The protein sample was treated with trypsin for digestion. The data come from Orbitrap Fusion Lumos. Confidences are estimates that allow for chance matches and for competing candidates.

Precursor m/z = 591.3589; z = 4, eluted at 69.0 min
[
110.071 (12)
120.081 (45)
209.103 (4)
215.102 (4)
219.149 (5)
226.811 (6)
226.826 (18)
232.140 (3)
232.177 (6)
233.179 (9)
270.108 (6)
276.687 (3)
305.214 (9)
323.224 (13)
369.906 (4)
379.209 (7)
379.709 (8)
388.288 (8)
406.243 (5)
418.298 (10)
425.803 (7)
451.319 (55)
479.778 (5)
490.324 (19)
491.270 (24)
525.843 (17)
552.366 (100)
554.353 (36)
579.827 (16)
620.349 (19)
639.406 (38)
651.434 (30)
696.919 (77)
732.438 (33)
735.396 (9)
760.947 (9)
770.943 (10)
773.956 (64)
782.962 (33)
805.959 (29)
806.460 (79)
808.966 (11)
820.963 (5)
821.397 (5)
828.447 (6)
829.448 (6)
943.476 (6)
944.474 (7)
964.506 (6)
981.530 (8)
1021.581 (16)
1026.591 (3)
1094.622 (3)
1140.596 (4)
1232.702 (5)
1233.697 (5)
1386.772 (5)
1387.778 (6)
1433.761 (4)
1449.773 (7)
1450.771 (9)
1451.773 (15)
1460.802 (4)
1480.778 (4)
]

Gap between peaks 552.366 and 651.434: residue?
Observed 99.068, residue mass 99.068, matched to valine (V).

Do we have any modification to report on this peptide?
Yes. To report: a TMTpro tag on the N-terminus, a TMTpro tag on K2 and a TMTpro tag on K14.

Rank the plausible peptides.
{"[TMTpro]-LK[TMTpro]EAGAVDATFVTK[TMTpro]": "high"}

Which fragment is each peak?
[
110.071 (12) ?
120.081 (45) immonium F
209.103 (4) ?
215.102 (4) internal-VD
219.149 (5) ?
226.811 (6) ?
226.826 (18) ?
232.140 (3) ?
232.177 (6) ?
233.179 (9) ?
270.108 (6) ?
276.687 (3) y2(2+)
305.214 (9) cleaved tag
323.224 (13) ?
369.906 (4) ?
379.209 (7) ?
379.709 (8) ?
388.288 (8) ?
406.243 (5) ?
418.298 (10) b1
425.803 (7) b2(2+)
451.319 (55) y1
479.778 (5) ?
490.324 (19) b3(2+)
491.270 (24) ?
525.843 (17) b4(2+)
552.366 (100) y2
554.353 (36) b5(2+)
579.827 (16) ?
620.349 (19) ?
639.406 (38) b7(2+)
651.434 (30) y3
696.919 (77) b8(2+)
732.438 (33) b9(2+)
735.396 (9) ?
760.947 (9) ?
770.943 (10) ?
773.956 (64) b10-H2O(2+)
782.962 (33) b10(2+)
805.959 (29) ?
806.460 (79) ?
808.966 (11) ?
820.963 (5) ?
821.397 (5) ?
828.447 (6) ?
829.448 (6) ?
943.476 (6) ?
944.474 (7) ?
964.506 (6) ?
981.530 (8) ?
1021.581 (16) ?
1026.591 (3) ?
1094.622 (3) ?
1140.596 (4) ?
1232.702 (5) ?
1233.697 (5) ?
1386.772 (5) ?
1387.778 (6) ?
1433.761 (4) ?
1449.773 (7) ?
1450.771 (9) ?
1451.773 (15) ?
1460.802 (4) ?
1480.778 (4) ?
]

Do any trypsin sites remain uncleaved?
Count: 1. Location: after K2.